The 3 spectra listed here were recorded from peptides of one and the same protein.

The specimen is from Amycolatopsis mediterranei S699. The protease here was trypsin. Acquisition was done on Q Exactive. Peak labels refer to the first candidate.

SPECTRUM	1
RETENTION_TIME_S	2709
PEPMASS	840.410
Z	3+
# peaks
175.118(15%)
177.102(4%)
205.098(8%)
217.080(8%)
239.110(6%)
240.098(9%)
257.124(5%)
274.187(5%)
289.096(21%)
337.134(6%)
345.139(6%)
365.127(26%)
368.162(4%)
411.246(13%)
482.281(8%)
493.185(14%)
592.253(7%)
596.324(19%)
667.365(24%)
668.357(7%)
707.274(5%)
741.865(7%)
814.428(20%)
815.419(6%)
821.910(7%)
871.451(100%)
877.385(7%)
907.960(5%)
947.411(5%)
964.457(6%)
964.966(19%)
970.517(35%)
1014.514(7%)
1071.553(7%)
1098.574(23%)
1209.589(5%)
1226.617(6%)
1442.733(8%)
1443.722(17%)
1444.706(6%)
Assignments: {"y_1": 175.118, "y_2": 274.187, "y_3": 411.246, "y_4": 482.281, "y_5": 596.324, "y_6": 667.365, "y_7": 814.428, "y_8": 871.451, "y_9": 970.517, "y_10": 1098.574, "y_15^2+": 821.910, "b_2": 205.098, "b_3": 365.127, "b_4": 493.185, "b_5": 592.253, "b_6": 707.274, "b_8": 877.385, "a_2": 177.102, "a_3": 337.134, "internal SE": 217.080, "internal QQ": 257.124, "internal C[+57.0215]Q": 289.096, "internal SEQ": 345.139}
Match: FGC[+57.0215]QVDGISISEQQVGFANAHVR - 99%

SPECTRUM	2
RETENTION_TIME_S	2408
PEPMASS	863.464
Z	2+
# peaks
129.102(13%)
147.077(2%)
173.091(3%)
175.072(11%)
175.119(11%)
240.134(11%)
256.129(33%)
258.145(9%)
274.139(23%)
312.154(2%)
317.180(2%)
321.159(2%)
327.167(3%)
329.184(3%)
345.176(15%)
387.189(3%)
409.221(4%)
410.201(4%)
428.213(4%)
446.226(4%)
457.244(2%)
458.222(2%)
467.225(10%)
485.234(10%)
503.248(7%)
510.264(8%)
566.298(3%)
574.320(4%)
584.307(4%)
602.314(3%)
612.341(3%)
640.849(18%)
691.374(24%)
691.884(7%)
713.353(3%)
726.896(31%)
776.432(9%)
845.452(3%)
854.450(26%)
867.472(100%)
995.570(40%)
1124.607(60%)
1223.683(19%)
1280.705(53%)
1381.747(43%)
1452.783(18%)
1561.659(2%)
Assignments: {"y_1": 175.119, "y_3": 409.221, "y_4": 510.264, "y_7": 867.472, "y_8": 995.570, "y_9": 1124.607, "y_10": 1223.683, "y_10^2+": 612.341, "y_11": 1280.705, "y_11^2+": 640.849, "y_12": 1381.747, "y_12^2+": 691.374, "y_13": 1452.783, "y_13^2+": 726.896, "y_14^2+": 776.432, "b_2": 175.072, "b_3": 274.139, "b_4": 345.176, "b_5": 446.226, "b_6": 503.248, "b_7": 602.314, "y_2-17": 321.159, "b_3-18": 256.129, "b_4-18": 327.167, "b_5-18": 428.213, "b_6-18": 485.234, "b_7-18": 584.307, "b_8-18": 713.353, "a_2": 147.077, "a_4": 317.180, "a_7": 574.320, "precursor-18^2+": 854.450, "internal AT": 173.091, "internal EK-18": 240.134, "internal EK": 258.145, "internal VATG": 329.184, "internal TGVE": 387.189}
Match: SSVATGVEKPFLTAYR - 99%

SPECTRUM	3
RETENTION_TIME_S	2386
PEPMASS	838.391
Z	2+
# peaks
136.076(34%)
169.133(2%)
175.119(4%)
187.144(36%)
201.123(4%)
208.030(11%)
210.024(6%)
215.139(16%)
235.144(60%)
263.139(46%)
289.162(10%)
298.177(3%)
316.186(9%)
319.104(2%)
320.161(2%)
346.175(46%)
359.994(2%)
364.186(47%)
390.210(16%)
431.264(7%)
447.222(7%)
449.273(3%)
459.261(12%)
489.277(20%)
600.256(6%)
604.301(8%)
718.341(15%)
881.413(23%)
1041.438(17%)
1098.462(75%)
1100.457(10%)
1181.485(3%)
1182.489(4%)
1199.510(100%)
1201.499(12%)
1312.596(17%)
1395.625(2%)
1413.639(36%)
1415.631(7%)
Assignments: {"y_1": 175.119, "y_3": 289.162, "y_4": 390.210, "y_5": 489.277, "y_6": 604.301, "y_7": 718.341, "y_8": 881.413, "y_9": 1041.438, "y_10": 1098.462, "y_11": 1199.510, "y_11^2+": 600.256, "y_12": 1312.596, "y_13": 1413.639, "b_2": 263.139, "b_3": 364.186, "y_11-18": 1181.485, "y_11-17": 1182.489, "y_13-18": 1395.625, "b_3-18": 346.175, "b_4-18": 459.261, "a_2": 235.144, "internal TI-28": 187.144, "internal VT": 201.123, "internal TI": 215.139, "internal TIT-18": 298.177, "internal TIT": 316.186, "internal TGC[+57.0215]": 319.104, "imm Y": 136.076}
Match: YVTITGC[+57.0215]YNDVTGGR - 99%

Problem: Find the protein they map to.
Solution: Methyltransferase (RAM_16485, A0A9R0NWE2).

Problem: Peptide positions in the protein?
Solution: FGCQVDGISISEQQVGFANAHVR (110-132), YVTITGCYNDVTGGR (188-202), SSVATGVEKPFLTAYR (254-269).

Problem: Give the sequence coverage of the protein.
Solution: Coverage = 54/283 residues = 19%.